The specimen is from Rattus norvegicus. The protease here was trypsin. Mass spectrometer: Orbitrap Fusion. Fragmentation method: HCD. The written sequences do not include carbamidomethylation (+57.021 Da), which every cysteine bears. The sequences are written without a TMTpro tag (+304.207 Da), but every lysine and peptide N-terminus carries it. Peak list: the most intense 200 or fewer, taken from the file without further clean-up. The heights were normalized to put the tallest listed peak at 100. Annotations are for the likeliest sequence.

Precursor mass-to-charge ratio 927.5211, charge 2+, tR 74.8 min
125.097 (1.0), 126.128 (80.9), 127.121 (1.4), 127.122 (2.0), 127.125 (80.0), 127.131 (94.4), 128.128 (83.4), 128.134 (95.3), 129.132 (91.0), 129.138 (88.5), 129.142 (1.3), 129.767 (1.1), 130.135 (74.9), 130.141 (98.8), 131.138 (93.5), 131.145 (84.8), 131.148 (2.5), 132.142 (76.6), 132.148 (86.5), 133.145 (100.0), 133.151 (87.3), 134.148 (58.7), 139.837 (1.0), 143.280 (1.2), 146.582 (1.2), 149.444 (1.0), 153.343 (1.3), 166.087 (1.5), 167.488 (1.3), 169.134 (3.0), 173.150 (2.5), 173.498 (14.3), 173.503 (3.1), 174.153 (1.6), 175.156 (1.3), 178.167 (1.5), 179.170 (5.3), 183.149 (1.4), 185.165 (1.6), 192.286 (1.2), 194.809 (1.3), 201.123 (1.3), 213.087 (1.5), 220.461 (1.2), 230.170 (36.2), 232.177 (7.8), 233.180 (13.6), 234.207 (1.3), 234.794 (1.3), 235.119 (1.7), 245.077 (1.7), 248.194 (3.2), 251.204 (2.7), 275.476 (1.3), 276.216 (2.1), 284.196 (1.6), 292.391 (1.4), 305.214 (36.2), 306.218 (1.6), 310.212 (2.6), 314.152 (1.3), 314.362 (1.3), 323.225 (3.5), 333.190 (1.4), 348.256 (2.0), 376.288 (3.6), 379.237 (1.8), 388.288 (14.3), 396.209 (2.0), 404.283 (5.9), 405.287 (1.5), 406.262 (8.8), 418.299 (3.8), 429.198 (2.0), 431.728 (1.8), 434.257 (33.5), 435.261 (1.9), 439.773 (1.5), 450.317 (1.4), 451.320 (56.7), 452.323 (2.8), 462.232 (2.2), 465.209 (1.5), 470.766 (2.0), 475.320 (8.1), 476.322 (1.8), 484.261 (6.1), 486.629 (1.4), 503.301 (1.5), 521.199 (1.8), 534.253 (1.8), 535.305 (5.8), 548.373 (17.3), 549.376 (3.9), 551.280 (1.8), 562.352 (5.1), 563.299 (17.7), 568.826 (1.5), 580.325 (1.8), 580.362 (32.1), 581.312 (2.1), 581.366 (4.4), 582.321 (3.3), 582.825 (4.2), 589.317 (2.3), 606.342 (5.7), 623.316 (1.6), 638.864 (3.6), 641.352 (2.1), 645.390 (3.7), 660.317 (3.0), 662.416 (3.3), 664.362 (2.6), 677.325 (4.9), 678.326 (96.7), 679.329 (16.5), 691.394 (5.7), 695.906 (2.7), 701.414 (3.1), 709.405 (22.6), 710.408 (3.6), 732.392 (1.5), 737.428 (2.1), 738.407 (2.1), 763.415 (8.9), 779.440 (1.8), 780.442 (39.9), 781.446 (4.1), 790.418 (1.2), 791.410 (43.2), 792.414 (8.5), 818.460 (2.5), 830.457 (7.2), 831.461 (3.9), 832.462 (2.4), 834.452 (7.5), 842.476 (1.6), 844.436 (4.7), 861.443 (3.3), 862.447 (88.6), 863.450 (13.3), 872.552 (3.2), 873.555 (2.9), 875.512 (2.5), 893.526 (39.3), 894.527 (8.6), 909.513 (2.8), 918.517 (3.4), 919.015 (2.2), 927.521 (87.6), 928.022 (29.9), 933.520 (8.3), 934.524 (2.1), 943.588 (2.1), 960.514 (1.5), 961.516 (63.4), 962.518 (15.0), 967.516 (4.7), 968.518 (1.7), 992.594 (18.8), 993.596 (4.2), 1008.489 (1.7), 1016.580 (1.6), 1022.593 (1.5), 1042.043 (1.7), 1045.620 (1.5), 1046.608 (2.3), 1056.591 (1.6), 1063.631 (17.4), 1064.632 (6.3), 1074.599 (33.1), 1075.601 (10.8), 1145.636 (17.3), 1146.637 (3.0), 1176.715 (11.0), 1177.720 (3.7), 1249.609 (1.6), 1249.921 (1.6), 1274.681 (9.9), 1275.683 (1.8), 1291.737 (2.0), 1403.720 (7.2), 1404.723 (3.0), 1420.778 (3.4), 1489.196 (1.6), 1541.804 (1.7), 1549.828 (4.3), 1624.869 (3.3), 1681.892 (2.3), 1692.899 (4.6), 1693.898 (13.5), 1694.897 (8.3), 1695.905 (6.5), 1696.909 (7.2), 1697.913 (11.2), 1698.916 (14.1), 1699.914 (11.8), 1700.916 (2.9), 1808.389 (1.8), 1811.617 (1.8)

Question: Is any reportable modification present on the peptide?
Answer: The answer is no.

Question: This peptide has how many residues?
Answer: Its length is 11 residues.

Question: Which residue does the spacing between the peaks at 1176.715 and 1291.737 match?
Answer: Observed difference: 115.022. Matching residue: aspartate (D). Residue mass: 115.027.

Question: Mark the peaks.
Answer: 451.320 y_1, 580.362 y_2, 709.405 y_3, 780.442 y_4, 893.526 y_5, 992.594 y_6, 1063.631 y_7, 1176.715 y_8, 1291.737 y_9, 1420.778 y_10, 434.257 b_1, 563.299 b_2, 678.326 b_3, 791.410 b_4, 862.447 b_5, 961.516 b_6, 1074.599 b_7, 1145.636 b_8, 1274.681 b_9, 1403.720 b_10, 562.352 y_2-H2O, 691.394 y_3-H2O, 763.415 y_4-NH3, 875.512 y_5-H2O, 1045.620 y_7-H2O, 1046.608 y_7-NH3, 660.317 b_3-H2O, 844.436 b_5-H2O, 1056.591 b_7-H2O, 406.262 a_1, 535.305 a_2, 834.452 a_5, 933.520 a_6, 918.517 parent-H2O^2, 927.521 parent^2, 245.077 internal-ED, 284.196 internal-IAV, 429.198 internal-EDIA, 305.214 cleaved tag, 126.128 reporter ion, 127.121 reporter ion, 127.122 reporter ion, 127.125 reporter ion, 127.131 reporter ion, 128.128 reporter ion, 128.134 reporter ion, 129.132 reporter ion, 129.138 reporter ion, 129.142 reporter ion, 130.135 reporter ion, 130.141 reporter ion, 131.138 reporter ion, 131.145 reporter ion, 131.148 reporter ion, 132.142 reporter ion, 132.148 reporter ion, 133.145 reporter ion, 133.151 reporter ion, 134.148 reporter ion, 306.218 cleaved tag+i, 435.261 b_1+i, 452.323 y_1+i, 581.366 y_2+i, 679.329 b_3+i, 710.408 y_3+i, 781.446 y_4+i, 792.414 b_4+i, 863.450 b_5+i, 894.527 y_5+i, 919.015 parent-H2O^2+i, 928.022 parent^2+i, 934.524 a_6+i, 962.518 b_6+i, 993.596 y_6+i, 1064.632 y_7+i, 1075.601 b_7+i, 1146.637 b_8+i, 1177.720 y_8+i, 1275.683 b_9+i, 1404.723 b_10+i

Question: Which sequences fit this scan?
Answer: EEDIAVLAEEK (prob. 99%)

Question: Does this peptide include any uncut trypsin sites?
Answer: There are none.

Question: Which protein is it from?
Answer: WD repeat-containing protein 48 (Wdr48, A6I3Y0), residues 627 to 637.